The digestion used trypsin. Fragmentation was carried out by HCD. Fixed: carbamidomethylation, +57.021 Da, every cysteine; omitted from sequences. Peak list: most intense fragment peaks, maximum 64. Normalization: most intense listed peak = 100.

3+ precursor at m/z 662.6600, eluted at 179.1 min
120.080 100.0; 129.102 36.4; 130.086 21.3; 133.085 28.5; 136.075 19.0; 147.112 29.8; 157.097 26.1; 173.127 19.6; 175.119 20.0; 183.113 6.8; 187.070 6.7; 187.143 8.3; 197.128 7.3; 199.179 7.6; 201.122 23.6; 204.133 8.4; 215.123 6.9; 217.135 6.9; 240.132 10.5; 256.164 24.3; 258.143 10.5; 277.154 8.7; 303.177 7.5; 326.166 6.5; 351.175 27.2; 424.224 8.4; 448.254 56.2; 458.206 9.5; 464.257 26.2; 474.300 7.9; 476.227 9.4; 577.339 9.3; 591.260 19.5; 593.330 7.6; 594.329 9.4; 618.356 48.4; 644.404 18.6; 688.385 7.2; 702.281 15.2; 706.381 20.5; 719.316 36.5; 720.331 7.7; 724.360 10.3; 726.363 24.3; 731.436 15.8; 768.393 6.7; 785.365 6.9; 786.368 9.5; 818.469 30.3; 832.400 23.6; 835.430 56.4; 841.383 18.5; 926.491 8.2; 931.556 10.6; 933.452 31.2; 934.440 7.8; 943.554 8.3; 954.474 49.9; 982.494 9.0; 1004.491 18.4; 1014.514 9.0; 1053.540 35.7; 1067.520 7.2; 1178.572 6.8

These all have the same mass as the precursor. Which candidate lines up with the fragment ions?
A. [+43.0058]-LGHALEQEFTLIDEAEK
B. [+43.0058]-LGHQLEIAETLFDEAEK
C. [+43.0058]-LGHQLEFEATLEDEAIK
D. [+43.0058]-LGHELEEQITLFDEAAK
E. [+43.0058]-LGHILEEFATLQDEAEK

Choice E ([+43.0058]-LGHILEEFATLQDEAEK). b and y ions that find a matching peak: 6 for A, 5 for B, 3 for C, 3 for D and 15 for E.

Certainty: secure
Interpreted peaks: 147.112 is y1; 476.227 is y4; 591.260 is y5; 719.316 is y6; 832.400 is y7; 933.452 is y8; 1004.491 is y9; 157.097 is b1; 351.175 is b3; 464.257 is b4; 577.339 is b5; 706.381 is b6; 835.430 is b7; 982.494 is b8; 1053.540 is b9; 130.086 is y1-NH3; 258.143 is y2-H2O; 702.281 is y6-NH3; 688.385 is b6-H2O; 129.102 is a1; 120.080 is imm F